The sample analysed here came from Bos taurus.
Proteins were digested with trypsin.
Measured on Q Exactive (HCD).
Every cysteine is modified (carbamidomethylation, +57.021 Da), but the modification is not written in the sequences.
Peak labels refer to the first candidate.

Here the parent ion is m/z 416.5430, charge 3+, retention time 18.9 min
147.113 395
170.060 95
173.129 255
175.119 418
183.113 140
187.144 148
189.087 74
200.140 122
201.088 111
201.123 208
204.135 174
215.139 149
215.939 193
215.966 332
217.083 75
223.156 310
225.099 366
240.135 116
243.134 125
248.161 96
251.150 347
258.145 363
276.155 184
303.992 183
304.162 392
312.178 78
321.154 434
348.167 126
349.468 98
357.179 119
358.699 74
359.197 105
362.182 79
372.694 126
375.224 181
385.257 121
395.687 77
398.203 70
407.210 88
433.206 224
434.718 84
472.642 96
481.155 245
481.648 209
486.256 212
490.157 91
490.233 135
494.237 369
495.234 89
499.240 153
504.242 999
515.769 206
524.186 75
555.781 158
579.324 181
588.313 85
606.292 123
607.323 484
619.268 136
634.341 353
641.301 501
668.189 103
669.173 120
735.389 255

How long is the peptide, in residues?
It has 10 residues.

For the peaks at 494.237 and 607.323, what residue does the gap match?
A residue mass of 113.084, that of leucine or isoleucine (L/I), matches the observed gap of 113.086.

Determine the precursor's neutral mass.
1246.607 Da, found by subtracting 1.00728 from the m/z and multiplying the difference by 3.

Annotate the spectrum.
175.119 -> y1 +R, 304.162 -> y2 +E, 433.206 -> y3 +E, 504.242 -> y4 +A, 641.301 -> y5 +H, 321.154 -> y5^2, 434.718 -> y7^2 +NI, 499.240 -> y8^2 +E, 555.781 -> y9^2 +L, 251.150 -> b2 +HL, 494.237 -> b4 +EN, 607.323 -> b5 +I, 372.694 -> b6^2 +H, 490.233 -> y8-H2O^2, 362.182 -> b3-H2O, 223.156 -> a2, 579.324 -> a5, 201.088 -> internal AE, 215.139 -> internal LE-CO, 243.134 -> internal LE, 357.179 -> internal LEN

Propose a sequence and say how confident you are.
HLENIHAEER
Confidence: almost certain, 99%

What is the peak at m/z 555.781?
m/z 555.781 represents y9^2, namely the last 9 residues (LENIHAEER), charge 2+.